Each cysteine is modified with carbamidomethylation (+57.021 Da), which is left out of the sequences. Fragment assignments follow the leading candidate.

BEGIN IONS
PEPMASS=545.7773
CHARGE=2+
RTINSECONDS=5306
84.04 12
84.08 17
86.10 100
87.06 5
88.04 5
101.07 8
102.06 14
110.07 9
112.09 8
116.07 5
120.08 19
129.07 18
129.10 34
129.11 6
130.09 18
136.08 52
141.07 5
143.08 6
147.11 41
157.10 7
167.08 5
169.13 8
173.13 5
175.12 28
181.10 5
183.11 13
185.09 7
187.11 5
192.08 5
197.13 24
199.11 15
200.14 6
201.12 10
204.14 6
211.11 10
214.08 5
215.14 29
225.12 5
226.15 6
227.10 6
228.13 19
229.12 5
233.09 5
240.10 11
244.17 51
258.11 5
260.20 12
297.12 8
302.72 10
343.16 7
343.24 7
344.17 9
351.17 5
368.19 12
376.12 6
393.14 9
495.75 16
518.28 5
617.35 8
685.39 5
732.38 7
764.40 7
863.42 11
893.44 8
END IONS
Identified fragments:
imm(E-18): 84.04
imm(K-17): 84.08
imm(L/I): 86.10
imm(N): 87.06
imm(D): 88.04
imm(E): 102.06
y(1)-18: 129.10
y(1)-17: 130.09
y(1): 147.11
a(2): 200.14
b(2)-17: 211.11
b(2): 228.13
y(2): 260.20
y(4): 518.28
y(5): 617.35
y(6): 732.38
y(7): 863.42
Peptide call: LNMDVEELK, 99%
PTMs: none | Theoretical neutral mass: 1089.5376 Da | Precursor error: +2.2 ppm | Explained intensity: 39% | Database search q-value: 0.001 | Source protein: DUF4476 domain-containing protein (CELE_R148.3, Q8ITY8) | Protein positions: 941-949

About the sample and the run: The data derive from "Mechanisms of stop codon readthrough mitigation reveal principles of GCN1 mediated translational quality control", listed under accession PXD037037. Species in the dataset: Caenorhabditis elegans and Homo sapiens. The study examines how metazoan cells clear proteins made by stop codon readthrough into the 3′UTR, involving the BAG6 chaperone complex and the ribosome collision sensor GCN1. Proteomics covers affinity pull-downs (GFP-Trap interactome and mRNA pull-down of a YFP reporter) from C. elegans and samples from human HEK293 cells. The proteins were cleaved with trypsin. Fragmentation by HCD; spectra measured on Q Exactive HF.